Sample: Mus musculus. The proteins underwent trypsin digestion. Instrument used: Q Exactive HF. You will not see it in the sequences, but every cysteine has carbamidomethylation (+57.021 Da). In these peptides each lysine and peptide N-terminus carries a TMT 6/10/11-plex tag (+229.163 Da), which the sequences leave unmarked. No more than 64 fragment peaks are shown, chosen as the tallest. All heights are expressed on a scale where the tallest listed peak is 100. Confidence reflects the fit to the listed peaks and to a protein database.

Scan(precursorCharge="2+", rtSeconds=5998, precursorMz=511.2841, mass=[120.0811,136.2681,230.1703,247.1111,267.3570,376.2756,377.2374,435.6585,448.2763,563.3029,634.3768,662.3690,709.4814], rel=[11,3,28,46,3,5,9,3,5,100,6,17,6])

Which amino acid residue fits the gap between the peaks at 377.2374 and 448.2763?
Observed 71.0389, residue mass 71.0371, matched to alanine (A).

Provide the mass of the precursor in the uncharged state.
Mass (neutral) 1020.554 Da, computed as (m/z − 1.00728) × 2.

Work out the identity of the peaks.
247.1111 y2 +PM, 377.2374 b1 +F, 448.2763 b2 +A, 563.3029 b3 +D, 662.3690 b4 +V, 634.3768 a4, 120.0811 imm. F, 230.1703 cleaved tag

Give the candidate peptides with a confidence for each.
FADVIPM (98%)

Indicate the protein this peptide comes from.
Cytochrome P450 2F2 (Cyp2f2, P33267), residues 359 to 365.

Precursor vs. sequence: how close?
The calculated m/z is 511.2831, so the error is +1.9 ppm.

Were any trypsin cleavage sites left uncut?
No, none.